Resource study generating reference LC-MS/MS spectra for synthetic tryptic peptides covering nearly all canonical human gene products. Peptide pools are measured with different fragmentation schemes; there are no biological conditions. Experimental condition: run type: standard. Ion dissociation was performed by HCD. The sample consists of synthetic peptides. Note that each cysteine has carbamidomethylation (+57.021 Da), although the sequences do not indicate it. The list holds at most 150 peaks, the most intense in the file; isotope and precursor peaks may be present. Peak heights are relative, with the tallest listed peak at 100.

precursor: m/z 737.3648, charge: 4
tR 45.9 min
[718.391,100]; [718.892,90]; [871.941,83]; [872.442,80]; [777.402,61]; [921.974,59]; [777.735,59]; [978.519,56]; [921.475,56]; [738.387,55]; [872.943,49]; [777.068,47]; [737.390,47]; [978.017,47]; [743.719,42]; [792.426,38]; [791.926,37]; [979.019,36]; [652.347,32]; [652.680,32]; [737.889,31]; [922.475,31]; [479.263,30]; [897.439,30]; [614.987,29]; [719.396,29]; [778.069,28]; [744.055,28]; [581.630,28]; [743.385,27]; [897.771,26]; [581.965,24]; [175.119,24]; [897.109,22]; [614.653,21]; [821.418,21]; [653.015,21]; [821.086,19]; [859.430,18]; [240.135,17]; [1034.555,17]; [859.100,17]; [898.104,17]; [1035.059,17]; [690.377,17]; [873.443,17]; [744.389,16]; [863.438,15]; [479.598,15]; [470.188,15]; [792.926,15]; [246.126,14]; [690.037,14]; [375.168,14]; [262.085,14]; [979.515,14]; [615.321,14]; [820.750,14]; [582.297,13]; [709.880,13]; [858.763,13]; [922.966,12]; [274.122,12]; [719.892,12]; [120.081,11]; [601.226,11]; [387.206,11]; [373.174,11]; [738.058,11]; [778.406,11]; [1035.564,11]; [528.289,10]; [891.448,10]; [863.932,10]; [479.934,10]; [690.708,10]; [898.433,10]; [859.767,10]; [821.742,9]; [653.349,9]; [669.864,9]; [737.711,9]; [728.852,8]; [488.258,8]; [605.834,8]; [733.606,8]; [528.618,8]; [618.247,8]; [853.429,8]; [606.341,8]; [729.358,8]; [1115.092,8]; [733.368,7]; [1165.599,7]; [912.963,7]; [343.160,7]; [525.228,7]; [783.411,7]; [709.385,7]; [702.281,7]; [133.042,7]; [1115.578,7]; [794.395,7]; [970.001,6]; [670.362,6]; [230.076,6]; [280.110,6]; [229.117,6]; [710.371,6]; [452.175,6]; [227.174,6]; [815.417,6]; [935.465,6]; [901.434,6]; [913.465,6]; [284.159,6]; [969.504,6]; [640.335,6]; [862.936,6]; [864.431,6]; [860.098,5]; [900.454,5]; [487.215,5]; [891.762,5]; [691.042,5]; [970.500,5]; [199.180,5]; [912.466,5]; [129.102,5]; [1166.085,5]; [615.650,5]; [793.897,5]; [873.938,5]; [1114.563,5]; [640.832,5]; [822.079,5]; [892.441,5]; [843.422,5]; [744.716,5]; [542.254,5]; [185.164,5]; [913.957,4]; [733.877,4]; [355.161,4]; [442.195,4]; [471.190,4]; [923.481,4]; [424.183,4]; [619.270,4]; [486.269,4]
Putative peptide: GSLDNMTCILVCFPGAPRPSEEAIRR (secure)
PTMs: only the fixed ones; Elemental formula: C124H204N38O39S3; Theoretical neutral mass: 2945.4310 Da; Precursor error: -0.3 ppm; Explained intensity: 80%; Bond coverage: 15 of 25; Neutral mass: 2945.430 Da; Residues whose order the peaks leave open: G1-L3, G15-A16, P17-R18, P19-R25
Peak annotations: 120.081: F immonium | 133.042: C(cam) immonium | 175.119: y_1 | 199.180: int. IL-CO | 227.174: int. IL | 229.117: int. LD | 230.076: int. DN | 240.135: b_3-H2O | 246.126: int. CI-CO | 262.085: int. TC | 274.122: int. CI | 343.160: int. LDN | 355.161: b_4-H2O | 373.174: b_4 | 375.168: int. TCI | 387.206: int. CIL | 470.188: b_5-NH3 | 471.190: b_5-NH3 iso1 | 479.263: y_8^2+ | 487.215: b_5 | 528.289: y_14^3+ | 581.630: y_15^3+ | 581.965: y_15^3+ iso1 | 582.297: y_15^3+ iso2 | 601.226: b_6-NH3 | 605.834: y_10^2+ | 606.341: y_10^2+ iso1 | 614.653: y_16^3+ | 614.987: y_16^3+ iso1 | 615.321: y_16^3+ iso2 | 615.650: y_16^3+ iso3 | 652.347: y_17^3+ | 652.680: y_17^3+ iso1 | 653.015: y_17^3+ iso2 | 653.349: y_17^3+ iso3 | 669.864: y_12^2+ | 670.362: y_12^2+ iso1 | 690.037: y_18^3+ | 690.377: y_18^3+ iso1 | 690.708: y_18^3+ iso2 | 691.042: y_18^3+ iso3 | 702.281: b_7-NH3 | 709.385: y_13-H2O^2+ | 709.880: y_13-NH3^2+ | 718.391: y_13^2+ | 718.892: y_13^2+ iso1 | 719.396: y_13^2+ iso2 | 719.892: y_13^2+ iso3 | 743.385: y_19^3+ | 743.719: y_19^3+ iso1 | 744.055: y_19^3+ iso2 | 744.389: y_19^3+ iso3 | 777.068: y_20^3+ | 777.402: y_20^3+ iso1 | 777.735: y_20^3+ iso2 | 778.069: y_20^3+ iso3 | 783.411: y_14-NH3^2+ | 791.926: y_14^2+ | 792.426: y_14^2+ iso1 | 792.926: y_14^2+ iso2 | 820.750: y_21^3+ | 821.086: y_21^3+ iso1 | 821.418: y_21^3+ iso2 | 858.763: y_22^3+ | 859.100: y_22^3+ iso1 | 859.430: y_22^3+ iso2 | 859.767: y_22^3+ iso3 | 862.936: y_15-H2O^2+ | 871.941: y_15^2+ | 872.442: y_15^2+ iso1 | 872.943: y_15^2+ iso2 | 873.443: y_15^2+ iso3 | 897.109: y_23^3+ | 897.439: y_23^3+ iso1 | 897.771: y_23^3+ iso2 | 898.104: y_23^3+ iso3 | 912.466: y_16-H2O^2+ | 912.963: y_16-NH3^2+ | 913.465: y_16-NH3^2+ iso1 | 921.475: y_16^2+ | 921.974: y_16^2+ iso1 | 922.475: y_16^2+ iso2 | 969.504: y_17-NH3^2+ | 970.001: y_17-NH3^2+ iso1 | 970.500: y_17-NH3^2+ iso2 | 978.017: y_17^2+ | 978.519: y_17^2+ iso1 | 979.019: y_17^2+ iso2 | 979.515: y_17^2+ iso3 | 1034.555: y_18^2+ | 1035.059: y_18^2+ iso1 | 1035.564: y_18^2+ iso2